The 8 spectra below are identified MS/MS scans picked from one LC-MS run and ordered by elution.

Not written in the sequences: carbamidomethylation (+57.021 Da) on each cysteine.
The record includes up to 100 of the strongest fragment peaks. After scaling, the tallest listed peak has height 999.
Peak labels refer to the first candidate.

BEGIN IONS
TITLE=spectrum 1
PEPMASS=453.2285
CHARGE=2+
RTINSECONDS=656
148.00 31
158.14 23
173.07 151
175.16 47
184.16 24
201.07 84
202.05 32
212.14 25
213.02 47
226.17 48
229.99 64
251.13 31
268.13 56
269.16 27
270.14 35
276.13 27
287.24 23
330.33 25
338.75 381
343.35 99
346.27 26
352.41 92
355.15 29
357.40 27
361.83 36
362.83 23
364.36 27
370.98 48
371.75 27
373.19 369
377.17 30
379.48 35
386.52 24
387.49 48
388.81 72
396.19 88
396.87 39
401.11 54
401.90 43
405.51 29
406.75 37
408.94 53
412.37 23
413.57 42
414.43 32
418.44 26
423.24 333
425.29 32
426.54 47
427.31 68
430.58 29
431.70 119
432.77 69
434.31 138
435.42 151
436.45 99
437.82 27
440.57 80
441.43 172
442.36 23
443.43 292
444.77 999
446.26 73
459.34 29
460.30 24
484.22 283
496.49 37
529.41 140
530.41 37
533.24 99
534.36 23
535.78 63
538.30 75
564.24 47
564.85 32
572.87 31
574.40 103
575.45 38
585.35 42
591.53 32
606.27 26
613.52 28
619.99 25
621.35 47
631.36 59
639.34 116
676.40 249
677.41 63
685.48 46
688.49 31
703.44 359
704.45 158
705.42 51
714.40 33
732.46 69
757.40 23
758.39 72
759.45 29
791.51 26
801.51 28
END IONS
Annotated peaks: y1 at 148.00, b2-H2O at 212.14, b2-NH3 at 213.02, b2 at 229.99, y2 at 276.13, y5(2+) at 338.75, y3 at 373.19, b3 at 377.17, y6(2+) at 396.19, y4 at 529.41, y4 isotope at 530.41, b4 at 533.24, b4 isotope at 534.36, y5 at 676.40, y5 isotope at 677.41, b6 at 758.39, b6 isotope at 759.45
Matches: {"NDFRPKE": 0.99}
Mods: none | Chemical formula: C39H60N12O13 | Precursor mass error: +2.4 ppm | Bond coverage: 6 of 6

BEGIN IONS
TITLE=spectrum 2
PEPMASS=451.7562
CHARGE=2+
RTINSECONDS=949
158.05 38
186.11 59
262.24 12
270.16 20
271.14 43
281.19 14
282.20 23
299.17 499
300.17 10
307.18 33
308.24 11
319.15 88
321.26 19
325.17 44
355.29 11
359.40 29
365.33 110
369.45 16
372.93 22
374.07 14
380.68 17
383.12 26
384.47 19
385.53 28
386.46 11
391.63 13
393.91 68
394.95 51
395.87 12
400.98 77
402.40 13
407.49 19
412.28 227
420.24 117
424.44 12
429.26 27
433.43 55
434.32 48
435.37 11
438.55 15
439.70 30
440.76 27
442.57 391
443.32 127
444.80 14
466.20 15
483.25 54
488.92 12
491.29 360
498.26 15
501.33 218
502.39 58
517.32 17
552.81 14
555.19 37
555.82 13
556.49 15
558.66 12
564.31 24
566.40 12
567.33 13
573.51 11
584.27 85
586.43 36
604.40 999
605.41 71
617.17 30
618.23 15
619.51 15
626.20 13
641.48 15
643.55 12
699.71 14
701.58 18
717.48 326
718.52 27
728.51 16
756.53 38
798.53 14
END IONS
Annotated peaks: b2 at 186.11, a3 at 271.14, b3-NH3 at 282.20, b3 at 299.17, y3 at 319.15, y7(2+) at 359.40, b4 at 412.28, y4 at 420.24, precursor-H2O(2+) at 442.57, b5 at 483.25, y5 at 491.29, b6 at 584.27, y6-H2O at 586.43, y6 at 604.40, y6 isotope at 605.41, y7 at 717.48, y7 isotope at 718.52
Matches: {"NAIIATGSR": 0.99}
Mods: none | Chemical formula: C37H67N13O13 | Precursor mass error: -0.3 ppm | Bond coverage: 5 of 8

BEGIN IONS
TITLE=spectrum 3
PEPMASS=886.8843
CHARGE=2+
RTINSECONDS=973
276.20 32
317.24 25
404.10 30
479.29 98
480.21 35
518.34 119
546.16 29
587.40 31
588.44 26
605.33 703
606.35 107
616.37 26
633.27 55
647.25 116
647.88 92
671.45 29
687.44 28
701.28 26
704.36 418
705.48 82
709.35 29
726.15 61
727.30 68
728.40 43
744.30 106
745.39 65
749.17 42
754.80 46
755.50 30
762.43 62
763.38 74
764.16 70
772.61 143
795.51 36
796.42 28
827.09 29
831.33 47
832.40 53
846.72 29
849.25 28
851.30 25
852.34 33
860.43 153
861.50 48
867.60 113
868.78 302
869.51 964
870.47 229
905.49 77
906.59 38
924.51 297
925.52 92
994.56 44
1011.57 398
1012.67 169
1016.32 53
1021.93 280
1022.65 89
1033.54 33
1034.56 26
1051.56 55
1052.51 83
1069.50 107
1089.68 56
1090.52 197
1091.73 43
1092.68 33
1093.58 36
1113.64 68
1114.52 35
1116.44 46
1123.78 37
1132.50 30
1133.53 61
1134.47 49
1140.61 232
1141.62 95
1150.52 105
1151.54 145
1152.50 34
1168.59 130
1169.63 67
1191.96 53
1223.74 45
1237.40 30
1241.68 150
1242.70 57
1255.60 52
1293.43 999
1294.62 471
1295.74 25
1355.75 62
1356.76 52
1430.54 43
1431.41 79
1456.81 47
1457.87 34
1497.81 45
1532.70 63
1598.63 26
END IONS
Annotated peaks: y2 at 276.20, b3 at 317.24, y4 at 518.34, y5-H2O at 587.40, y5 at 605.33, y5 isotope at 606.35, b6-NH3 at 616.37, b6 at 633.27, y6-NH3 at 687.44, y6 at 704.36, y6 isotope at 705.48, b7-H2O at 744.30, b7 at 762.43, y14(2+) at 772.61, b8-H2O at 831.33, b8-NH3 at 832.40, y7 at 867.60, y8 at 924.51, y8 isotope at 925.52, y9-NH3 at 994.56, y9 at 1011.57, y9 isotope at 1012.67, b10-H2O at 1051.56, b10-NH3 at 1052.51, b10 at 1069.50, y10 at 1140.61, y10 isotope at 1141.62, b11-H2O at 1150.52, b11-NH3 at 1151.54, b11-NH3 isotope at 1152.50, b11 at 1168.59, b11 isotope at 1169.63, y11-H2O at 1223.74, y11 at 1241.68, y11 isotope at 1242.70, b12 at 1255.60, y12 at 1355.75, y12 isotope at 1356.76, y13 at 1456.81, y13 isotope at 1457.87, b14 at 1497.81
Matches: {"NDSTNTESGYVSNQTR": 0.99}
Mods: none | Chemical formula: C69H109N23O32 | Precursor mass error: -3.9 ppm | Bond coverage: 12 of 15

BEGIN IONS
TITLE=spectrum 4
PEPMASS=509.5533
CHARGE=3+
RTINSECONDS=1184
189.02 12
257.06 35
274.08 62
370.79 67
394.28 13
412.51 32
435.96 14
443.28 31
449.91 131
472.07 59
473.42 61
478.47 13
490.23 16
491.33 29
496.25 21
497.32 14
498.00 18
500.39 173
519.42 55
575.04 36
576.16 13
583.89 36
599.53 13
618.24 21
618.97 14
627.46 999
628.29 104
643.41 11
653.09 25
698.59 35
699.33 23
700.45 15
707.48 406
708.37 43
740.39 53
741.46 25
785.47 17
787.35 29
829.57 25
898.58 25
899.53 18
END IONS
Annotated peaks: b2 at 274.08, y6(2+) at 370.79, y4 at 496.25, y8(2+) at 519.42, y9(2+) at 583.89, y10(2+) at 627.46, y11(2+) at 707.48, y6 at 740.39, y6 isotope at 741.46, b6 at 787.35
Matches: {"ICSECHPFYTGR": 0.99}
Mods: only the fixed ones | Chemical formula: C65H95N19O20S2 | Precursor mass error: -4.0 ppm | Bond coverage: 6 of 11

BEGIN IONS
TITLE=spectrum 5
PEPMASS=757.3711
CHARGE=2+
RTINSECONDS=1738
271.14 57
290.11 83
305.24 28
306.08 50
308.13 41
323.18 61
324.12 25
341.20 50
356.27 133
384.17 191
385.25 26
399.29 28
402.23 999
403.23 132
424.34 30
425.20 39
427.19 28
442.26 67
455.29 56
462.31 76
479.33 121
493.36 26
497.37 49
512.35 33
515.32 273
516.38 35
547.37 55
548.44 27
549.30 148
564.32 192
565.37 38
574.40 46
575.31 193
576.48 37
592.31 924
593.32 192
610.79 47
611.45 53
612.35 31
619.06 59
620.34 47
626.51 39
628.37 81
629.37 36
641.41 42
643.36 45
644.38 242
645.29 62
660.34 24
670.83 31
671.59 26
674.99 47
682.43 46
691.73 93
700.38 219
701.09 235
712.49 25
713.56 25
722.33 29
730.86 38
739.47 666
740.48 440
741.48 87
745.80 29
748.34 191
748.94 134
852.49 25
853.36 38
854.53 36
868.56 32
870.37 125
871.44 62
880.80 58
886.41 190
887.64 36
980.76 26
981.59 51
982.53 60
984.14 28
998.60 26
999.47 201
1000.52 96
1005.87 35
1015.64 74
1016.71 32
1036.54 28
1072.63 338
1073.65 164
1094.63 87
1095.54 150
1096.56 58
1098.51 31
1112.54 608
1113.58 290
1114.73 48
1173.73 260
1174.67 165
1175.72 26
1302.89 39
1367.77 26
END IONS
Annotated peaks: y3 at 305.24, b3-H2O at 323.18, b3 at 341.20, y4-H2O at 384.17, y4 at 402.23, y4 isotope at 403.23, b4-NH3 at 425.20, b4 at 442.26, y5-H2O at 497.37, y5 at 515.32, y5 isotope at 516.38, b6 at 628.37, b6 isotope at 629.37, y6 at 644.38, y6 isotope at 645.29, y13(2+) at 700.38, precursor-H2O(2+) at 748.34, b8-H2O at 852.49, b8-NH3 at 853.36, y8-H2O at 868.56, b8 at 870.37, b8 isotope at 871.44, y8 at 886.41, y9-NH3 at 998.60, b9 at 999.47, b9 isotope at 1000.52, y9 at 1015.64, y9 isotope at 1016.71, y10 at 1072.63, y10 isotope at 1073.65, b10-NH3 at 1095.54, b10-NH3 isotope at 1096.56, b10 at 1112.54, b10 isotope at 1113.58, y11 at 1173.73, y11 isotope at 1174.67, b13 at 1367.77
Matches: {"NPQ[Deamidated]TGEEIEIPASK": 0.95}
Mods: deamidation on Q3 | Chemical formula: C64H104N16O26 | Precursor mass error: -2.1 ppm | Bond coverage: 10 of 13

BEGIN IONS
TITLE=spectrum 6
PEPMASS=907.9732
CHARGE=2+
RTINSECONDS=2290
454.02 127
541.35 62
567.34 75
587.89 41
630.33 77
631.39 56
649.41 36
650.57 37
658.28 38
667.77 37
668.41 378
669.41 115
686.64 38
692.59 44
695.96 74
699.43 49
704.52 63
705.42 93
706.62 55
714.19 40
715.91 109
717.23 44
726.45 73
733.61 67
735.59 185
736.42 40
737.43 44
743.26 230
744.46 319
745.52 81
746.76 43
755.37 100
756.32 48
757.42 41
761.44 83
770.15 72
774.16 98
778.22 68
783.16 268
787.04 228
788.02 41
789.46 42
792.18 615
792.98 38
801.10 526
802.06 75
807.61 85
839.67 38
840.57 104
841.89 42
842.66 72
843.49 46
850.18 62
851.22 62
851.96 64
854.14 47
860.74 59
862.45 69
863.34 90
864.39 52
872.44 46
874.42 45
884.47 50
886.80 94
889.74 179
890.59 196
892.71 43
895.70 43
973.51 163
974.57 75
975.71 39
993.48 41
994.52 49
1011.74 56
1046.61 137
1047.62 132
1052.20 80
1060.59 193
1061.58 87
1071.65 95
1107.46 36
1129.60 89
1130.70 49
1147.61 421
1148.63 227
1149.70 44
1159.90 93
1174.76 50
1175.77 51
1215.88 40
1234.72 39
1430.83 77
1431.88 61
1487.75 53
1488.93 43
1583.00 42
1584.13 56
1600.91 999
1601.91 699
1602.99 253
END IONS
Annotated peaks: y7 at 668.41, y7 isotope at 669.41, b14(2+) at 715.91, b6-H2O at 726.45, b6 at 744.46, b6 isotope at 745.52, y8 at 755.37, y8 isotope at 756.32, b16(2+) at 801.10, a8 at 874.42, b8-H2O at 884.47, b9 at 973.51, b9 isotope at 974.57, b10 at 1060.59, b10 isotope at 1061.58, y12 at 1071.65, b11-H2O at 1129.60, b11 at 1147.61, b11 isotope at 1148.63, y13 at 1234.72, b14 at 1430.83, b14 isotope at 1431.88, b15 at 1487.75, b15 isotope at 1488.93, b16 at 1600.91, b16 isotope at 1601.91
Matches: {"IPLKQ[Deamidated]YGTASSPGEGLPV": 0.85}
Mods: deamidation on Q5 | Chemical formula: C82H131N19O27 | Precursor mass error: -7.9 ppm | Bond coverage: 8 of 17

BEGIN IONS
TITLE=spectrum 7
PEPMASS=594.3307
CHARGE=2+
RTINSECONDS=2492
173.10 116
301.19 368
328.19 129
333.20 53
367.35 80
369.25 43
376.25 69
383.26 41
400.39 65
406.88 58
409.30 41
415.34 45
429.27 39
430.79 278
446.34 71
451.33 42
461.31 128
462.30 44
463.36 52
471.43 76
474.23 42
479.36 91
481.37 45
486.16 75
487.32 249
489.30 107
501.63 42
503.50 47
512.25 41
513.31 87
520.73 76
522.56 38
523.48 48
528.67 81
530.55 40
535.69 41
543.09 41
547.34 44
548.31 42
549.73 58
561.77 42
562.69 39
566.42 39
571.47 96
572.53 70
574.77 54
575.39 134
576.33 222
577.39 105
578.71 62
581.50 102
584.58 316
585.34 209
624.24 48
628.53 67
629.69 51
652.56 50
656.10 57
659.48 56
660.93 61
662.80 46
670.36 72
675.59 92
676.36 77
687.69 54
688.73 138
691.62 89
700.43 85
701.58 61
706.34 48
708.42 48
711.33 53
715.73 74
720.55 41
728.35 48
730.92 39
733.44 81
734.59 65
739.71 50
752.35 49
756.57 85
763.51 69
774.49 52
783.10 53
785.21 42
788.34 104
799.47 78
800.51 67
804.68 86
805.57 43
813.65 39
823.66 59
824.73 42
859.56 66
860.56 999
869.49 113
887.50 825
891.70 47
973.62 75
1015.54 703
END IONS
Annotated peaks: y2 at 173.10, y3 at 301.19, b3 at 328.19, y4-NH3 at 383.26, y4 at 400.39, y8(2+) at 430.79, y9(2+) at 487.32, b5 at 512.25, y5 at 513.31, y7 at 763.51, b7 at 788.34, y8 at 860.56, b8-H2O at 869.49, b8 at 887.50, y9 at 973.62, b9 at 1015.54
Matches: {"VDIPSYLVKPG": 0.99}
Mods: none | Chemical formula: C56H90N12O16 | Precursor mass error: -10.9 ppm | Bond coverage: 8 of 10

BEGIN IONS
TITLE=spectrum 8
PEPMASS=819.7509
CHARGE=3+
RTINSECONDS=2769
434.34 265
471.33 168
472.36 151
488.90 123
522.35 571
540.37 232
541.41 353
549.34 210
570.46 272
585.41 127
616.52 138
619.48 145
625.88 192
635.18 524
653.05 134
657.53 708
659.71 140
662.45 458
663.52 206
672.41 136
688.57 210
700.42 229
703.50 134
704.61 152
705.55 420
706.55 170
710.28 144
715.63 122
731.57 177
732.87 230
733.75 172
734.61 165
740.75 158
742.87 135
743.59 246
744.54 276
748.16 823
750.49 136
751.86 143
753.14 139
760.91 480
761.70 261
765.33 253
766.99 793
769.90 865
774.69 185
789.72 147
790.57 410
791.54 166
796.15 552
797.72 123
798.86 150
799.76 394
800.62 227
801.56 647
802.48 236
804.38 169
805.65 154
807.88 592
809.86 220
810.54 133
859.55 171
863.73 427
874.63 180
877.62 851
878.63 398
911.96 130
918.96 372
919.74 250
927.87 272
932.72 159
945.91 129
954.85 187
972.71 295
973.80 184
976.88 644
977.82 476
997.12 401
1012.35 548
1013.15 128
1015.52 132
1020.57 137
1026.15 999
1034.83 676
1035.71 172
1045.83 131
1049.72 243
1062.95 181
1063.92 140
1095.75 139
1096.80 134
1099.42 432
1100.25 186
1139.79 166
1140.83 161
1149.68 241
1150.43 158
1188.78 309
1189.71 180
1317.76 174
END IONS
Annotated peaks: y4 at 434.34, y5 at 549.34, y11(2+) at 635.18, b12(2+) at 659.71, y6 at 662.45, y6 isotope at 663.52, y13(2+) at 742.87, y20(3+) at 766.99, y7 at 790.57, y7 isotope at 791.54, y21(3+) at 796.15, y14(2+) at 799.76, b8 at 859.55, y15(2+) at 863.73, y8 at 877.62, y8 isotope at 878.63, y16(2+) at 927.87, b17(2+) at 954.85, b9 at 972.71, b9 isotope at 973.80, y9 or y17(2+) at 976.88, b18(2+) at 1012.35, y18(2+) at 1034.83, y19(2+) at 1099.42, y10 at 1139.79, y20(2+) at 1149.68, b11 at 1188.78, b11 isotope at 1189.71, b12 at 1317.76
Matches: {"ASTEDVQKLTDEYVSKIDSVTK at M+1": 0.90, "ASTEDVQ[Deamidated]KLTDEYVSKIDSVTK": 0.10}
Deamidation and a 13C precursor both add about 1 Da.
Mods: none | Chemical formula: C105H174N26O41 | Bond coverage: 15 of 21

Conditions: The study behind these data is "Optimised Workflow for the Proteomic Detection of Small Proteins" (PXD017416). Sampled organism(s): Bacillus subtilis subsp. subtilis str. 168. Sample details: strain: 168 trp+; material: cells (intracellular proteins); extract: Arg-C digest; method: LTQ Orbitrap Elite, CID. The experiment used CID for fragmentation. Expect fragment mass errors of up to 0.5 m/z.